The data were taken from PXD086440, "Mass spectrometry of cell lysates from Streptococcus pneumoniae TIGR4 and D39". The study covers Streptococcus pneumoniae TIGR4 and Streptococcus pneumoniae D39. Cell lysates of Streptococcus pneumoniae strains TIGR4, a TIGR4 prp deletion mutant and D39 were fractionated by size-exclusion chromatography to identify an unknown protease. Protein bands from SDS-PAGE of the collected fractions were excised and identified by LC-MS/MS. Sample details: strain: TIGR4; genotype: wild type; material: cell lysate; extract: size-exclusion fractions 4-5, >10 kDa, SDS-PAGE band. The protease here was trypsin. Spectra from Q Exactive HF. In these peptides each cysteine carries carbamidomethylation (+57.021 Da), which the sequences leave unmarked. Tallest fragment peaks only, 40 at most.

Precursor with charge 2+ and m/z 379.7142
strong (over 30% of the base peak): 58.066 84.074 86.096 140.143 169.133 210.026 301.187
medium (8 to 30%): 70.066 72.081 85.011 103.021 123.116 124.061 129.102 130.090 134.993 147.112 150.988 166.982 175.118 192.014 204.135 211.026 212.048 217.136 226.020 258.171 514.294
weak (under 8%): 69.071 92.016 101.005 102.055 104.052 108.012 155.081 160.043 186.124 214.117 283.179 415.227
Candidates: {"IMVNPGK": 0.99}
PTMs: none
Precursor mass error: -2.4 ppm
Bonds covered: 5 of 6
Protein match: Ribonuclease Y (rny, Q04J36)
Residues: 489-495
Neutral mass: 757.414 Da
Order not shown by the fragments: I1-M2
Peak annotations:
y1	147.112
y2	204.135
y3	301.187
y4	415.227
y5	514.294
y1-H2O	129.102
y2-H2O	186.124
a2	217.136
immonium P	70.066
immonium V	72.081
immonium L/I	86.096
immonium M	104.052